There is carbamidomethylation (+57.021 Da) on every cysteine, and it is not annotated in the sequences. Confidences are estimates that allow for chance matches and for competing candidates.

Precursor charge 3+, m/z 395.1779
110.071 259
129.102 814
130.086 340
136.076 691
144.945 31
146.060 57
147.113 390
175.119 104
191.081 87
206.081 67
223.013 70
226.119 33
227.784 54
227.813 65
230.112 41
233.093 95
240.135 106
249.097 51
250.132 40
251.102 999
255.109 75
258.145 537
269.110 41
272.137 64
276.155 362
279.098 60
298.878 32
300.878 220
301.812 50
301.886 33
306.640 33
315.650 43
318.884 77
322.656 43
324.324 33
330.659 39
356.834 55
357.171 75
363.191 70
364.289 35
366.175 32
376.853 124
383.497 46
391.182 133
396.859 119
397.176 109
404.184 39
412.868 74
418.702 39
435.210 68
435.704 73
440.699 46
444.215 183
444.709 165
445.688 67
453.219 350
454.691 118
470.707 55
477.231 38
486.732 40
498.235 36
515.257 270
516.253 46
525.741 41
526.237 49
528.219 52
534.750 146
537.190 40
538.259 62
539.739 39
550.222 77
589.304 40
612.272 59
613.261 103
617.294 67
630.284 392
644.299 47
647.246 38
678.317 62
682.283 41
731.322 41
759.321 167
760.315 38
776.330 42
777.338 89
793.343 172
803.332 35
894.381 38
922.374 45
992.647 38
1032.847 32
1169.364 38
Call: DYDRDKDEK
How sure: 99%
Also possible: none close
Mods: none | Formula: C48H74N14O21 | Theoretical neutral mass: 1182.5153 Da | Mass error: -2.9 ppm | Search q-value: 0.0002 | Stretches of unproven order: D3-R4, D5-K6
Fragment ions: y1+ +K (147.113), y2+ +E (276.155), y3+ +D (391.182), y7++ (453.219), y8++ +Y (534.750), y8+++ (356.834), b2+ +DY (279.098), b4+ +DR (550.222), b6+ +DK (793.343), b6++ (397.176), b7++ +D (454.691), y1-H2O+ (129.102), y1-NH3+ (130.086), y2-H2O+ (258.145), y7-H2O++ (444.215), y7-NH3++ (444.709), y8-H2O++ (525.741), y8-NH3++ (526.237), b5-H2O+ (647.246), b7-H2O++ (445.688), a2+ (251.102), int(DR) (272.137), int(DRDK) (515.257), immonium Y (136.076)

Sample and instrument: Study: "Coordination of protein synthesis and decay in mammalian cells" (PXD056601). Derived from Mus musculus. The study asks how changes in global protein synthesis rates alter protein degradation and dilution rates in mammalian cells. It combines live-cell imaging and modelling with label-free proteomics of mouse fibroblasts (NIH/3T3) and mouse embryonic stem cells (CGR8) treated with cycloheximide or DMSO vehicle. Peptides were produced with trypsin as the protease. Precursors were fragmented using HCD; instrument: Orbitrap Exploris 480.